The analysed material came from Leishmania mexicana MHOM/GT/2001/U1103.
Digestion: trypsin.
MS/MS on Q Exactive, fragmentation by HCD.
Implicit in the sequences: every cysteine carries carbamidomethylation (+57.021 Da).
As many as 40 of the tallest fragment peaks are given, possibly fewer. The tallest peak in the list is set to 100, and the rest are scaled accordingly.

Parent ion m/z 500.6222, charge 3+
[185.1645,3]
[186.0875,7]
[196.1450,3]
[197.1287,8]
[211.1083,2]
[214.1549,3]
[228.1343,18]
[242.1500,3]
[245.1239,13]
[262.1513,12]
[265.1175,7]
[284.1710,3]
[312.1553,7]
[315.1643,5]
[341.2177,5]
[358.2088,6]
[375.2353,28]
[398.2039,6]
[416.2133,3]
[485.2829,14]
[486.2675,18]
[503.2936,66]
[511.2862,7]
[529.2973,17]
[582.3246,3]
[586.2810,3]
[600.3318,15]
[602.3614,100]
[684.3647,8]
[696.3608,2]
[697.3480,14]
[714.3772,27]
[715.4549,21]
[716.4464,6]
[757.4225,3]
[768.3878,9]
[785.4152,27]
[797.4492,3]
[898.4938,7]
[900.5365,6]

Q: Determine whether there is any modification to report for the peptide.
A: No, none to report.

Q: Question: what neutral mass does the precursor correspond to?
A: Multiplying (m/z − 1.00728) by 3 gives a neutral mass of 1498.845 Da.

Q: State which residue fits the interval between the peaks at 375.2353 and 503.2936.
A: The peaks are 128.0583 apart, matching glutamine (Q) with residue mass 128.0586.

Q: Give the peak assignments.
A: {"y2": 262.1513, "y3": 375.2353, "y4": 503.2936, "y5": 602.3614, "b3": 315.1643, "b4": 416.2133, "b5": 529.2973, "b6": 600.3318, "b7": 714.3772, "b8": 785.4152, "b9": 898.4938, "y2-NH3": 245.1239, "y3-NH3": 358.2088, "y4-H2O": 485.2829, "y4-NH3": 486.2675, "b4-H2O": 398.2039, "b5-H2O": 511.2862, "b6-H2O": 582.3246, "b7-H2O": 696.3608, "b7-NH3": 697.3480, "b8-NH3": 768.3878, "a8": 757.4225, "AN internal": 186.0875, "QL-CO internal": 214.1549, "VQ internal": 228.1343, "QL internal": 242.1500, "LVQ internal": 341.2177}

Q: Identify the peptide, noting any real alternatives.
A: {"KADTLANALVQLSR": 0.99}